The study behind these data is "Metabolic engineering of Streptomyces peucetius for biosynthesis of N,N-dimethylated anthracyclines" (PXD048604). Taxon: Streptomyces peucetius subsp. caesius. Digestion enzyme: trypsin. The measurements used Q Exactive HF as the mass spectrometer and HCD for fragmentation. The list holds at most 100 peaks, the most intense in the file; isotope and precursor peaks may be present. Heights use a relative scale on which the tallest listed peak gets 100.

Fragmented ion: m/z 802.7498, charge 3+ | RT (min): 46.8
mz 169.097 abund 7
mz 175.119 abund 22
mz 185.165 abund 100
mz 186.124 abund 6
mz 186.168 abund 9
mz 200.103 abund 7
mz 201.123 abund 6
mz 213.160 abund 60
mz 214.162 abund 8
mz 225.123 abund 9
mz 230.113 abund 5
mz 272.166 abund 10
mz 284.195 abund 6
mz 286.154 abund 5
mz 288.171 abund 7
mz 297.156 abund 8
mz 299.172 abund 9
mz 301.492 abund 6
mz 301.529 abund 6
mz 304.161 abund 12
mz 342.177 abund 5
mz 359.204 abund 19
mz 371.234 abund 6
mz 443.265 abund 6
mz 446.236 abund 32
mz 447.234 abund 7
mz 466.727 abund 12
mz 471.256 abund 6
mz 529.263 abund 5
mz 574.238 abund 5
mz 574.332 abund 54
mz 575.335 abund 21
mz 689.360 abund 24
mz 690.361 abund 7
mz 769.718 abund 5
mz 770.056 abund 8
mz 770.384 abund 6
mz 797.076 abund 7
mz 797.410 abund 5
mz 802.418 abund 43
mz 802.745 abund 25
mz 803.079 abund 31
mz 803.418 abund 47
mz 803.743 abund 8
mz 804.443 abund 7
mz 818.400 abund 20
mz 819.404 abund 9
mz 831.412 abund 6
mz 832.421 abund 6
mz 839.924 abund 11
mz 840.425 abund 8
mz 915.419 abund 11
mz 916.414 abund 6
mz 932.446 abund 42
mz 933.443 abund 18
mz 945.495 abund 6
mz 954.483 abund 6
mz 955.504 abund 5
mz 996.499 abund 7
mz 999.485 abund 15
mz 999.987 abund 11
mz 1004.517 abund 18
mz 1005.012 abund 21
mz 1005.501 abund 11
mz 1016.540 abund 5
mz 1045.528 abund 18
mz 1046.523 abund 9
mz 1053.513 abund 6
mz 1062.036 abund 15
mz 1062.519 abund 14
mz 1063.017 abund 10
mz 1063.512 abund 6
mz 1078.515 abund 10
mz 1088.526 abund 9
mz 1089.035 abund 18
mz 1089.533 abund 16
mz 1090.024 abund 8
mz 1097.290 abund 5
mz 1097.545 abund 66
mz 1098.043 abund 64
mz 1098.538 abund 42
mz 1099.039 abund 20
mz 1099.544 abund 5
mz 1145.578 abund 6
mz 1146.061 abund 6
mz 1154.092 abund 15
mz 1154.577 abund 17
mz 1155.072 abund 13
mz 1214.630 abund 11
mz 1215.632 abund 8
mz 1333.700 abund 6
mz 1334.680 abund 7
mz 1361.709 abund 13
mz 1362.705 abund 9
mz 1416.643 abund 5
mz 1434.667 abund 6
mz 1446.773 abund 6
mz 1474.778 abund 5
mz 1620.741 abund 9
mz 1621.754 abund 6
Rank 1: VLADTLDRATGTFLNEDKSPSR
Match probability: 0.99
Modifications: none; Mass error: +3.7 ppm; Explained intensity: 71%; Backbone bonds with an ion: 15 of 21; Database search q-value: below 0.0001; Measured neutral mass: 2405.228 Da; Order taken from the database: T5-D7, R8-A9, T10-T12, P20-S21
Identified fragments:
175.12 y1
185.17 a2
186.17 a2 iso1
213.16 b2
214.16 b2 iso1
230.11 int(ATG)
284.20 b3
342.18 y3-NH3
359.20 y3
446.24 y4
466.73 y8++
574.33 y5
575.34 y5 iso1
689.36 y6
690.36 y6 iso1
797.08 precursor-NH3+++
797.41 precursor-NH3+++ iso1
802.75 precursor+++
803.08 precursor+++ iso1
803.42 precursor+++ iso2
818.40 y7
819.40 y7 iso1
831.41 y15-NH3++
839.92 y15++
840.43 y15++ iso1
915.42 y8-NH3
916.41 y8-NH3 iso1
932.45 y8
933.44 y8 iso1
955.50 b9
1004.52 y18++
1005.01 y18++ iso1
1045.53 y9
1046.52 y9 iso1
1053.51 y19-NH3++
1062.04 y19++
1088.53 y20-H2O++
1089.04 y20-NH3++
1089.53 y20-NH3++ iso1
1097.55 y20++
1098.04 y20++ iso1
1098.54 y20++ iso2
1099.04 y20++ iso3
1145.58 y21-NH3++
1154.09 y21++
1214.63 b12
1215.63 b12 iso1
1361.71 b13
1362.71 b13 iso1
1434.67 y13-NH3
1474.78 b14